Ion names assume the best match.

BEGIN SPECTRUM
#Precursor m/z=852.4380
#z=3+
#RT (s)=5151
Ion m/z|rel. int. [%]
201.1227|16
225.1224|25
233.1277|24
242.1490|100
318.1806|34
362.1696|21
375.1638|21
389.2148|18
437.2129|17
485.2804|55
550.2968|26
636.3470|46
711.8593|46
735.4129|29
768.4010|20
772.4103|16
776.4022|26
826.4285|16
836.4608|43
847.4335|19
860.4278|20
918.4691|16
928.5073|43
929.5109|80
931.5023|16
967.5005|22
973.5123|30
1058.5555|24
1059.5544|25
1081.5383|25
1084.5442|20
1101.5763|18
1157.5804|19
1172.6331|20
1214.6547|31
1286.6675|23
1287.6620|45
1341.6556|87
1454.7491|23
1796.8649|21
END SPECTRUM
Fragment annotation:
* 636.3470 = y5
* 735.4129 = y6
* 836.4608 = y7
* 967.5005 = y8
* 1081.5383 = y9
* 1341.6556 = y11
* 1454.7491 = y12
* 1157.5804 = y19 2+
* 242.1490 = b2
* 389.2148 = b3
* 1101.5763 = b9
* 1214.6547 = b10
* 860.4278 = b14 2+
* 225.1224 = b2-NH3
* 1084.5442 = b9-NH3
* 201.1227 = TV internal
* 375.1638 = PYN internal
* 437.2129 = IGEH internal
ID: LQFYIGEHLLPYNMTVYQAVR (90%)
Mods: none
Molecular formula: C120H179N29O31S
Precursor mass error: -4.7 ppm
Share of listed intensity explained: 47%
Taxon: Homo sapiens
Observed mass: 2554.292 Da

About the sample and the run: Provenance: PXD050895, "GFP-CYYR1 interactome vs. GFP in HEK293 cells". The sample is from Homo sapiens. Recorded for this sample: strain: HEK293; material: cell lysate; extract: GFP-Trap affinity pull-down. Protease: trypsin. Instrument: Q Exactive HF-X; fragmentation: HCD.